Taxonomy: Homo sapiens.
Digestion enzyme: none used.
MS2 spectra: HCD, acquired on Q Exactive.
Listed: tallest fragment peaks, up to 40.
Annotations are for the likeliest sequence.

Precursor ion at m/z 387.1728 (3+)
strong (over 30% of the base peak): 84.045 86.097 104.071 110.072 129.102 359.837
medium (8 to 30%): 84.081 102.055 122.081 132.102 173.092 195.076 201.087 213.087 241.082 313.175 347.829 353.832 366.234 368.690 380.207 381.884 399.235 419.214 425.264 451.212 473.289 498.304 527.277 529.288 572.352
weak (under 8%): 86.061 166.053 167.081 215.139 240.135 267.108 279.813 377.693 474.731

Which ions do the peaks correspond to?
mz,ion
132.102,y1
425.264,y3
313.175,y5++
377.693,y6++
451.212,y7++
368.690,y6-H2O++
419.214,y7-CH4SO++
241.082,b2-H2O
102.055,a1
84.045,immonium E-H2O
86.097,immonium L/I
110.072,immonium H

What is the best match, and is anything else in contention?
EEM(+15.99)EAEHRL (confidence 0.99)

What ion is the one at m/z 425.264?
Peak m/z 425.264 -> y3: the last 3 residues (HRL), charge 1+.

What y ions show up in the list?
y1, y3, y5, y6 and y7.

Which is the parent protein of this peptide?
DNA polymerase delta catalytic subunit (POLD1, P28340), residues 42 to 50.